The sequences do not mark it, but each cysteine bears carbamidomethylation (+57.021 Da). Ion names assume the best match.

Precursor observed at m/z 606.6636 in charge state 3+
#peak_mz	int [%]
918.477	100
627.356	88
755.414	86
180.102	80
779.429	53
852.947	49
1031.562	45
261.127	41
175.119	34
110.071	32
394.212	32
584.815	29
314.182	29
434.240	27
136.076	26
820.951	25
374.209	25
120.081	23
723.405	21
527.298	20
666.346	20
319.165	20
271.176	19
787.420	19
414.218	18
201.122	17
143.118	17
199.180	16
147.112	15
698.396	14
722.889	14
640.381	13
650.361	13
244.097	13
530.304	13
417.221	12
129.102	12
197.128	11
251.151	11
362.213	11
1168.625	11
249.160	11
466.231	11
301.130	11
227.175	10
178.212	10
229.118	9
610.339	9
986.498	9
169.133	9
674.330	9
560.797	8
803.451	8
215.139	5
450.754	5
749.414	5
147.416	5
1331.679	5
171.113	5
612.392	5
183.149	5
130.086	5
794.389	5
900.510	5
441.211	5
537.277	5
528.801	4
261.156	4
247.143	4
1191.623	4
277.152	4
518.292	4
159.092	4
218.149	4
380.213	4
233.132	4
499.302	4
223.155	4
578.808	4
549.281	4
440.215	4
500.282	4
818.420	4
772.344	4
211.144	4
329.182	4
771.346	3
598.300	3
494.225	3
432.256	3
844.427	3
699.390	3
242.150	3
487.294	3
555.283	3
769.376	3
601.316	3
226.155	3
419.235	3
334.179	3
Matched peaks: y1 175.119, y3 417.221, y4 530.304, y5 627.356, y5^2 314.182, y6 698.396, y7 755.414, y8 918.477, y9 1031.562, y10 1168.625, y10^2 584.815, y11 1331.679, y11^2 666.346, y12^2 722.889, y13^2 779.429, y14^2 852.947, b2 261.127, b3 374.209, b4 487.294, b5 650.361, b6 787.420, b6^2 394.212, b7^2 450.754, b9^2 560.797, b10 1191.623, y14-64^2 820.951, y14-17^2 844.427, b2-64 197.128, a2 233.132, int PI-28 183.149, int IL-28 199.180, int PI 211.144, int HL-28 223.155, int IL 227.175, int IQ 242.150, int LY-28 249.160, int HL 251.151, int LY 277.152, int YH 301.130, int LYG 334.179, int LYH 414.218, int ILYH 527.298, int M(ox)ILY 537.277, immonium H 110.071, immonium Y 136.076, y6+i 699.390
Putative IDs:
  IM(ox)ILYHLYGAPIQNR	confident, 99%
Modifications: oxidation on M2 | Formula: C84H132N22O21S | Theoretical neutral mass: 1816.9658 Da | Mass error: +1.7 ppm | Matched intensity: 67% | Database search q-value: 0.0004 | Observed mass: 1816.969 Da

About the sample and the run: Sample conditions: run type: standard; material: synthetic tryptic peptide pool. Spectra were acquired by HCD fragmentation; the instrument was Orbitrap Fusion ETD. These are synthetic peptides, not a digest.